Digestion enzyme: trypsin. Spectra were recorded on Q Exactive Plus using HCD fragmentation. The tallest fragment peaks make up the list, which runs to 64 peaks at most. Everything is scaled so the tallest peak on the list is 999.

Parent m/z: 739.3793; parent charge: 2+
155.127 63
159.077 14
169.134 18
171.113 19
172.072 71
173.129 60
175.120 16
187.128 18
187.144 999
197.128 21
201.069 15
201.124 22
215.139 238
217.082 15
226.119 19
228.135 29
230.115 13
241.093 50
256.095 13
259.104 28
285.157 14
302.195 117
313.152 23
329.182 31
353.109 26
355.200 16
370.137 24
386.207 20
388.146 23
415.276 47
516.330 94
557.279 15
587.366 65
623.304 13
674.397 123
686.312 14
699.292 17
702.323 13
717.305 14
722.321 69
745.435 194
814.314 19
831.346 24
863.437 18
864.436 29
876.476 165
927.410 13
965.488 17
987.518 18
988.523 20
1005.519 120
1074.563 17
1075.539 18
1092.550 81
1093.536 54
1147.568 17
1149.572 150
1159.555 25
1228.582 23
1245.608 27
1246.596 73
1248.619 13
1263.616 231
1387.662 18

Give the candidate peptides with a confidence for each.
#1 TLNGSEMASATLFK[Label:13C(6)15N(2)]	confident

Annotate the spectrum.
155.13,y1
159.08,internal AS
172.07,internal NG
187.14,a2
197.13,b2-H2O
215.14,b2
217.08,internal SE
228.14,internal LN
230.12,internal ASA
241.09,internal NGS-H2O
259.10,internal NGS
285.16,internal LNG
302.20,y2
329.18,b3
386.21,b4
388.15,internal NGSE
415.28,y3
516.33,y4
587.37,y5
623.30,y12-H2O(2+)
674.40,y6
745.44,y7
876.48,y8
1005.52,y9
1092.55,y10
1149.57,y11
1245.61,y12-H2O
1246.60,y12-NH3
1263.62,y12

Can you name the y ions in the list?
y1, y2, y3, y4, y5, y6, y7, y8, y9, y10, y11 and y12.

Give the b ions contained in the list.
b2, b3 and b4.

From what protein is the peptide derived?
Sex comb on midleg-like protein 2 (SCML2, Q9UQR0), residues 148 to 161.

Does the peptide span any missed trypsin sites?
None were missed.